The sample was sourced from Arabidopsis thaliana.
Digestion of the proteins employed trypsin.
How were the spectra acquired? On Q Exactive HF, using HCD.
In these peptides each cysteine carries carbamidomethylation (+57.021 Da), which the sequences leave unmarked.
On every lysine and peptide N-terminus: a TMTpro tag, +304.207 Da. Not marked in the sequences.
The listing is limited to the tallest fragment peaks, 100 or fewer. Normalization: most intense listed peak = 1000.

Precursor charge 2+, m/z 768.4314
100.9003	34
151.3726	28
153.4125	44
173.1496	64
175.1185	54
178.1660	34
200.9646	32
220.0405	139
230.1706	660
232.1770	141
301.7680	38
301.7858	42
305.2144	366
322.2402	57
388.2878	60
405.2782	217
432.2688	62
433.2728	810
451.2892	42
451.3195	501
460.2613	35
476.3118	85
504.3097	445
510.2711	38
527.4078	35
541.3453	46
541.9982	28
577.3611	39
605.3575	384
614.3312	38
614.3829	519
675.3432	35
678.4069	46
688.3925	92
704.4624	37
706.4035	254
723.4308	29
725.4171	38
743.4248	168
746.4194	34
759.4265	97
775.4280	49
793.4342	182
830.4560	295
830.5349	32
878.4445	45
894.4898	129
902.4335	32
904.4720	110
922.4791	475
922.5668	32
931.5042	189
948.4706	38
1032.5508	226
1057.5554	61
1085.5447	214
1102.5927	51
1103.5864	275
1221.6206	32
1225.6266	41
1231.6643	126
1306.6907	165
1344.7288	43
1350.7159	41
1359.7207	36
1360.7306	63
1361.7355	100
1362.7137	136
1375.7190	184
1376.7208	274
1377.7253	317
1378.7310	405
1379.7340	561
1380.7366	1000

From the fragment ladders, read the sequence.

The precursor sits at m/z 768.4314 with charge 2+, so the neutral mass is 1534.848 Da.

We read the y series from the C-terminus, starting from water plus a proton (19.018):
y1 451.3195: +432.3017 = K(+304.21)
y2 614.3829: +163.0634 = Y
y3 743.4248: +129.0419 = E
y4 830.4560: +87.0312 = S
y5 931.5042: +101.0482 = T
y6 1032.5508: +101.0466 = T
y7 1103.5864: +71.0356 = A
Last y ion to MH+: 432.27 = Q with the terminal +304.21

b ladder, starting at 1.007 for a proton, read from the N-terminus:
b1 433.2728: +432.2655 = Q with the terminal +304.21
b2 504.3097: +71.0369 = A
b3 605.3575: +101.0478 = T
b4 706.4035: +101.0460 = T
b5 793.4342: +87.0307 = S
b6 922.4791: +129.0449 = E
b7 1085.5447: +163.0656 = Y
Taking water and the last b ion from MH+ leaves 432.30 = K(+304.21)

Match: QATTSEYK, calculated mass 1534.849 Da.

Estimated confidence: very high, 99%
Peak identities: 305.2144 = cleaved tag; 405.2782 = a1; 433.2728 = b1; 451.3195 = y1; 476.3118 = a2; 504.3097 = b2; 577.3611 = a3; 605.3575 = b3; 614.3829 = y2; 678.4069 = a4; 688.3925 = b4-18; 706.4035 = b4; 725.4171 = y3-18; 743.4248 = y3; 759.4265 = parent-18^2+; 775.4280 = b5-18; 793.4342 = b5; 830.4560 = y4; 894.4898 = a6; 904.4720 = b6-18; 922.4791 = b6; 931.5042 = y5; 1032.5508 = y6; 1085.5447 = b7; 1103.5864 = y7